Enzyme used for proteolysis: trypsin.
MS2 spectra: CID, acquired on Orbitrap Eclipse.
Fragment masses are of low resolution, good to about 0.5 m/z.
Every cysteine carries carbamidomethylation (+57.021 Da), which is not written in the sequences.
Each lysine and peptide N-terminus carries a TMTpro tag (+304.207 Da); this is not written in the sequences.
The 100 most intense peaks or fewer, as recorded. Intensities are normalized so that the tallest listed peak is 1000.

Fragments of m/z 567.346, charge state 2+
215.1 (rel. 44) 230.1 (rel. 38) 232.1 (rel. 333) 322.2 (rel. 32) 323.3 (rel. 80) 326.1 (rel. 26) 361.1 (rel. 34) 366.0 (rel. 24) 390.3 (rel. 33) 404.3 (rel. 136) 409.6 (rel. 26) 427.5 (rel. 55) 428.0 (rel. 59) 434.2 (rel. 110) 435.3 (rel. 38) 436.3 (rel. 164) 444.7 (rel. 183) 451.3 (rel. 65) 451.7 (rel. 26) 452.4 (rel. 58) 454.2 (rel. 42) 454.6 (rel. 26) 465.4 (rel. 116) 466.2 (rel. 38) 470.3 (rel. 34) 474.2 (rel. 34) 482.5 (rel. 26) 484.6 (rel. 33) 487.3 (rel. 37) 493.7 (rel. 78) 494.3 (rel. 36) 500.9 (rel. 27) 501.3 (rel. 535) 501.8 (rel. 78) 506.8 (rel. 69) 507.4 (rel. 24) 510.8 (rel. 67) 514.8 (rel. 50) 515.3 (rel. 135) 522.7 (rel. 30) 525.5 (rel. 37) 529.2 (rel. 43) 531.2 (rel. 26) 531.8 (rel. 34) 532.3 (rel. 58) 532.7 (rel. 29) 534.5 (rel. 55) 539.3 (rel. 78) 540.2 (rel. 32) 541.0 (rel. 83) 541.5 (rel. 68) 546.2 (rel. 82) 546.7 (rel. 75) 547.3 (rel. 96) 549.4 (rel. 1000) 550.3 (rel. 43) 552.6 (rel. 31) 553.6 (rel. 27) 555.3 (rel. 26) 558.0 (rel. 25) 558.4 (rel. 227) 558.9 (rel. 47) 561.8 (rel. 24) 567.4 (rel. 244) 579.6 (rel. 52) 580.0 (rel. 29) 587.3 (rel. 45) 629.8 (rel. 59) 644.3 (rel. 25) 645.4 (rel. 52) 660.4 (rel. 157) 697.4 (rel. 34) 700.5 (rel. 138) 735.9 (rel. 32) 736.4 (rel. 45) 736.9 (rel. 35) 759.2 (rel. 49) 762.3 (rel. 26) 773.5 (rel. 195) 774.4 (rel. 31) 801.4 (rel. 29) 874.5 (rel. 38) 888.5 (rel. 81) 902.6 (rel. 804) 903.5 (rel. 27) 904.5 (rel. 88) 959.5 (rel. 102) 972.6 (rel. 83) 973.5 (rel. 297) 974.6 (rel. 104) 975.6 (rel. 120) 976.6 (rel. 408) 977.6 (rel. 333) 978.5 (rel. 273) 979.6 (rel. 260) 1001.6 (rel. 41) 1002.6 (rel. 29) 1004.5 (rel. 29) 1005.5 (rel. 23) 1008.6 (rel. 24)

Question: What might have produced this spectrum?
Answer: ELLLEGR - 98%

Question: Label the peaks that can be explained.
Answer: 902.6 b_5, 232.1 y_2, 558.4 precursor-H2O(2+), 773.5 b_4, 660.4 b_3, 700.5 y_6, 434.2 b_1, 959.5 b_6, 547.3 b_2, 587.3 y_5, 215.1 y_2-NH3, 435.3 b_1+i, 474.2 y_4, 361.1 y_3, 774.4 b_4+i, 903.5 b_5+i

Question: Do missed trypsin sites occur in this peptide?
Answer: No site was missed.

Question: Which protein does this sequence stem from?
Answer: Putative transcriptional regulator of N-Acetylglucosamine utilization, GntR family (KY5_3002c, A0A291Q893), residues 117 to 123 (not unique: other genes encoding it, 1).

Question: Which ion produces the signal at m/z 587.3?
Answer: Identity of m/z 587.3: y_5 - the last 5 residues (LLEGR), charge 1+.

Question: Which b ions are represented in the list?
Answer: b1, b2, b3, b4, b5 and b6.